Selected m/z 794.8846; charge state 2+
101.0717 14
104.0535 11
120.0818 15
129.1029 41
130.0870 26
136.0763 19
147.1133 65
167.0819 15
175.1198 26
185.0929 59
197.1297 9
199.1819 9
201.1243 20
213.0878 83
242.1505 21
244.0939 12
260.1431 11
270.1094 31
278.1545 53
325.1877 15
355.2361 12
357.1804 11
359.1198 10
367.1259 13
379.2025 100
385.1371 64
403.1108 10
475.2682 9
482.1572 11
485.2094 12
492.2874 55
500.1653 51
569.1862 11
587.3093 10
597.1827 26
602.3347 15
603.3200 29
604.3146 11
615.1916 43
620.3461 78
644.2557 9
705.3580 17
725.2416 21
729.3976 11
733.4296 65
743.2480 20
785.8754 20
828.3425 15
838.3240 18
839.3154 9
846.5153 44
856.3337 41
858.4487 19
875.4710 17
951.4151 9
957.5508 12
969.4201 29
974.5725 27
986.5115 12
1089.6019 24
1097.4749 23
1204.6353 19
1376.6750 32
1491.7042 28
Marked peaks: {"101.07": "immonium Q", "104.05": "immonium M", "129.10": "y1-18", "130.09": "y1-17", "147.11": "y1", "185.09": "a2", "213.09": "b2", "242.15": "internal-QL", "244.09": "internal-DQ", "260.14": "y2-18", "270.11": "b3", "278.15": "y2", "355.24": "internal-QLI", "357.18": "internal-DQL", "359.12": "internal-DDQ", "367.13": "b4-18", "379.20": "y3", "385.14": "b4", "403.11": "internal-DGDD", "482.16": "b5-18", "492.29": "y4", "500.17": "b5", "597.18": "b6-18", "602.33": "y5-18", "603.32": "y5-17", "615.19": "b6", "620.35": "y5", "725.24": "b7-18", "733.43": "y6", "743.25": "b7", "785.88": "precursor-18^2+", "828.34": "a8", "838.32": "b8-18", "839.32": "b8-17", "846.52": "y7", "856.33": "b8", "951.42": "b9-18", "957.55": "y8-17", "969.42": "b9", "974.57": "y8", "1089.60": "y9", "1097.47": "b10", "1204.64": "y10", "1376.68": "y12", "1491.70": "y13"}
Matches:
1. PDGDDDQLIQITMK - 99%
PTMs: none
Elemental formula: C66H109N17O26S
Mass error: +6.0 ppm
Matched intensity: 84%
Bonds covered: 13 of 13
Order taken from the database: none

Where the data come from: The biological material was derived from Homo sapiens. Experimental condition: method: Q Exactive, LC-MS/MS. How were the ions fragmented? By HCD.